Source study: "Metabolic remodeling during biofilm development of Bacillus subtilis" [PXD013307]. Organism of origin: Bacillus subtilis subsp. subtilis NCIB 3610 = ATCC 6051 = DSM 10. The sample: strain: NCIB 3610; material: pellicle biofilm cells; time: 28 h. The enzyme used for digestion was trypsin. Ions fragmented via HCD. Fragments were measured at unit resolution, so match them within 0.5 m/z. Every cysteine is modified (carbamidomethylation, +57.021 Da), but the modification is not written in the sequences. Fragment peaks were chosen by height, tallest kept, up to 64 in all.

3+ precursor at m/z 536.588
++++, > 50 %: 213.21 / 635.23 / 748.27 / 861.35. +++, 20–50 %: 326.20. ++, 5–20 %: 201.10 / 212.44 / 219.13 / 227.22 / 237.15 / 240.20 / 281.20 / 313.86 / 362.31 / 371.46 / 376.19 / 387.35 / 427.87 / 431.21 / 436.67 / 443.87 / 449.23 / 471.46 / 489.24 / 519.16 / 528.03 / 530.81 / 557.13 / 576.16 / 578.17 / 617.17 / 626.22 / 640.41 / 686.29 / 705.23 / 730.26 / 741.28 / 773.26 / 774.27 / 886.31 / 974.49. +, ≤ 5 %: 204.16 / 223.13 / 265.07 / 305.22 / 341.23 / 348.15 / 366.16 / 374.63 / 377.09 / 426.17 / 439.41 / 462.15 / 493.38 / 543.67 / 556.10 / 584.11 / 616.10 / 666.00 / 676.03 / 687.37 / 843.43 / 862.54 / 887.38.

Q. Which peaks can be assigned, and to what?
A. y3 +NHR 426.17, y4 +M 557.13, y5 +E 686.29, y6 +S 773.26, y6^2+ 387.35, y7 +L 886.31, y7^2+ 443.87, y8^2+ +V 493.38, y11^2+ +TYT 676.03, b2-H2O 240.20, b3-H2O 341.23, parent-H2O^3+ 530.81, y7 13C 887.38

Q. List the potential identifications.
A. EQTYTVLSEMNHR, probability 0.99

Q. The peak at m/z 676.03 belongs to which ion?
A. m/z 676.03 is y11^2+: the last 11 residues (TYTVLSEMNHR), charge 2+.

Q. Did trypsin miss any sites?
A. Missed sites: 0.

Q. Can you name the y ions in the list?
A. y3, y4, y5, y6, y7, y8 and y11.